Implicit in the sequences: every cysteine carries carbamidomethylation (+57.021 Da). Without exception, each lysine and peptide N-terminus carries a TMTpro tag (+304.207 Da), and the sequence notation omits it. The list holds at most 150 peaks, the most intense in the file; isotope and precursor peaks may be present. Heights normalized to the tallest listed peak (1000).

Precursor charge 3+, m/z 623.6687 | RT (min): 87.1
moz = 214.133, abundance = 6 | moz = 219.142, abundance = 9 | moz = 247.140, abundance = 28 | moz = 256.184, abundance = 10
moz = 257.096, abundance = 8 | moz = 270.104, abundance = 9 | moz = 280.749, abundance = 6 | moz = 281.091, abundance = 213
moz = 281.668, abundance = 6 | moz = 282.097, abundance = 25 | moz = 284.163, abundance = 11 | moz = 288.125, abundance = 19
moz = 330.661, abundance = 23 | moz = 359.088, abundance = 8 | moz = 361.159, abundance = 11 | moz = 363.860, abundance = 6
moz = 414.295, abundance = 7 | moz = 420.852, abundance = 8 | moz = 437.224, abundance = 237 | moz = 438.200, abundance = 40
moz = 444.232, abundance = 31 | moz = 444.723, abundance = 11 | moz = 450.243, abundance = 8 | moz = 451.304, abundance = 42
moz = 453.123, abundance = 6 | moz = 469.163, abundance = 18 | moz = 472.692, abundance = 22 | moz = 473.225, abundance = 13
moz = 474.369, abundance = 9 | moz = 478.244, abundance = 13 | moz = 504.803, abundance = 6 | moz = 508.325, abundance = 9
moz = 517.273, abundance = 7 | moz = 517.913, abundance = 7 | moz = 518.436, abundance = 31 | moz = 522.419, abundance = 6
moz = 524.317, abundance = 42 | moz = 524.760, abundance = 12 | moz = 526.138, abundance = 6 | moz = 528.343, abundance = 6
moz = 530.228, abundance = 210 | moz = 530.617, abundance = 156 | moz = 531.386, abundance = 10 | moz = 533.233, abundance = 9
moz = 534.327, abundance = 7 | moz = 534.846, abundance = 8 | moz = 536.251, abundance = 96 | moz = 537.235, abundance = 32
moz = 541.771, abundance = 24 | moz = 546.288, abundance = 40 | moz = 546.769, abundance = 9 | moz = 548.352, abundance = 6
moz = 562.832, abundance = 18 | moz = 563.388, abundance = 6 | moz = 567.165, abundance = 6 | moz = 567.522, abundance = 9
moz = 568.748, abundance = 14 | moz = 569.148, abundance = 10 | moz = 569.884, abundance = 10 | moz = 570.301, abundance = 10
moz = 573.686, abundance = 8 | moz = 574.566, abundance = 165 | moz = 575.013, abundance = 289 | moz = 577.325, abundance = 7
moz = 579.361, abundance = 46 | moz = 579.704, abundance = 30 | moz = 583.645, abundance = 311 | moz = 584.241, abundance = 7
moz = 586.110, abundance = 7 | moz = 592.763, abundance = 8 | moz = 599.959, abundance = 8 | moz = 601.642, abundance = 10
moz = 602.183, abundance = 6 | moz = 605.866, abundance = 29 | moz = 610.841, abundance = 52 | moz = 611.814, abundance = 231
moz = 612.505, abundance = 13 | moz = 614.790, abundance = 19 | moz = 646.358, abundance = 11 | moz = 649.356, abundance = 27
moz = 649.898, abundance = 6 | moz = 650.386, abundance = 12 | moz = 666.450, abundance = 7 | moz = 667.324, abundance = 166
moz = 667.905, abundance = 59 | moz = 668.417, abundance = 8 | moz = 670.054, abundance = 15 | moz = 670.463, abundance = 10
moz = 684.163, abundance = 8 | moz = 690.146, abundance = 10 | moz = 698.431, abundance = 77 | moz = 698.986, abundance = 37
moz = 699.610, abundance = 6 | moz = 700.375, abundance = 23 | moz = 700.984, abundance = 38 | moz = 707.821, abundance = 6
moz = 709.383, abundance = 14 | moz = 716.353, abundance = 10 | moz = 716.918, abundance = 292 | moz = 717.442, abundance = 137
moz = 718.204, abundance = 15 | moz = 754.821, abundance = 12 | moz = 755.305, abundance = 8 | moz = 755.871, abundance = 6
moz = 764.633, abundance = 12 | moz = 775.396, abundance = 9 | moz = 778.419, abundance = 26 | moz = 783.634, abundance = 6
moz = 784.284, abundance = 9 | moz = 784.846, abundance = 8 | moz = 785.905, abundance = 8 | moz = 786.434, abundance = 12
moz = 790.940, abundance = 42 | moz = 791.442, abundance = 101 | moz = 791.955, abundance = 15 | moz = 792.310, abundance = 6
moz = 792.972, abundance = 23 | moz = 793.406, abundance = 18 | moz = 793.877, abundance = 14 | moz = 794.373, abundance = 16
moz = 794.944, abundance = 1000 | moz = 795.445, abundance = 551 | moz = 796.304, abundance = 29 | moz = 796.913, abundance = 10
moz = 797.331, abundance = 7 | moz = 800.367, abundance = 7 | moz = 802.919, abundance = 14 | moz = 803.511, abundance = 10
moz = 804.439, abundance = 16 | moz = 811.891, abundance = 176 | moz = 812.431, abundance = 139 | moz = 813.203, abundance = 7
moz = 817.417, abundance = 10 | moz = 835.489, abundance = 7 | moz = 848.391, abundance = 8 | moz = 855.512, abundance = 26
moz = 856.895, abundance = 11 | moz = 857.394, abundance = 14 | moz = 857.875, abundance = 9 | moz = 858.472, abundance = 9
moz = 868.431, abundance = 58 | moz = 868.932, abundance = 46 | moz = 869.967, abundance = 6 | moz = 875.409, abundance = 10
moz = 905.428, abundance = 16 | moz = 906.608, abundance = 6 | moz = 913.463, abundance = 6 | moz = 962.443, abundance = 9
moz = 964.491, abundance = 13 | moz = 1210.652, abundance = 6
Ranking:
1. LIDASTGEELVRFD 70%
Precursor neutral mass: 1867.984 Da
Identified fragments: 288.125: internal-TGE | 437.224: y3 | 524.760: y9-NH3++ | 531.386: b2 | 649.356: y5 | 717.442: b4 | 778.419: y6 | 786.434: b12-NH3++ | 794.944: b12++ | 795.445: b12++ isotope | 964.491: y8

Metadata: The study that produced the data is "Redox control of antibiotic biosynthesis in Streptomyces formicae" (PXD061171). This sample is of Streptomyces formicae origin. Conditions of this sample: material: whole-cell biomass; medium: SFM agar; time: 5 days growth. enzyme=trypsin. Spectra from Orbitrap Eclipse, fragmentation method CID.